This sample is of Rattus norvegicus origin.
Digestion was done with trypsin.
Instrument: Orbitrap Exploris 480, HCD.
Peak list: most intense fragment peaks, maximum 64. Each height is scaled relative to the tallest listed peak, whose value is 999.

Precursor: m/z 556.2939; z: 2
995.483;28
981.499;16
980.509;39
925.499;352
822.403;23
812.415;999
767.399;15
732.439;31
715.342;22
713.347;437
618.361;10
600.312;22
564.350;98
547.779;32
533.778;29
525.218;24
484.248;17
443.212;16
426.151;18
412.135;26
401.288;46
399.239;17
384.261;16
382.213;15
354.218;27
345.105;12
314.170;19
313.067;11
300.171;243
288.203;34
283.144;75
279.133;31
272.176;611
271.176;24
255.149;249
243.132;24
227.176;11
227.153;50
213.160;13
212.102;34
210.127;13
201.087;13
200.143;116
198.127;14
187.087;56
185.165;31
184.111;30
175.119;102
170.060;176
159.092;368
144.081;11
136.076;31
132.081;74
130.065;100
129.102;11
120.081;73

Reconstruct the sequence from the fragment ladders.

A precursor at m/z 556.2939 with charge 2+ means a neutral mass of 1110.573 Da.

With water plus a proton (19.018) as the starting point, the y ladder from the C-terminus reads:
y1 175.119: +156.101 = R
y2 288.203: +113.084 = L/I
y3 401.288: +113.085 = L/I
y4 564.350: +163.062 = Y
y5 713.347: +148.997 = C(+45.99)
y6 812.415: +99.068 = V
y7 925.499: +113.084 = L/I
Step from the last y ion to MH+: 186.08 = W

b fragments, read from the N-terminus, starting with one proton (1.007):
b2 300.171: +299.164 = tentatively L/I + W, order unknown
b3 399.239: +99.068 = V

The matched peptide reads WLVC(mmts)YLLR and has a calculated mass of 1110.572 Da. Telling L from I takes more than these masses.

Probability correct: 0.99
Assignments:
Y immonium: 136.076
W immonium: 159.092
y1: 175.119
internal-LV-CO: 185.165
internal-LV: 213.160
internal-LL: 227.176
y2-NH3: 271.176
a2: 272.176
y2: 288.203
b2: 300.171
internal-C(mmts)Y: 313.067
y3-NH3: 384.261
b3: 399.239
y3: 401.288
internal-VC(mmts)Y: 412.135
internal-C(mmts)YL: 426.151
internal-LVC(mmts)Y: 525.218
precursor-NH3 2+: 547.779
y4: 564.350
y5: 713.347
y6: 812.415
y7: 925.499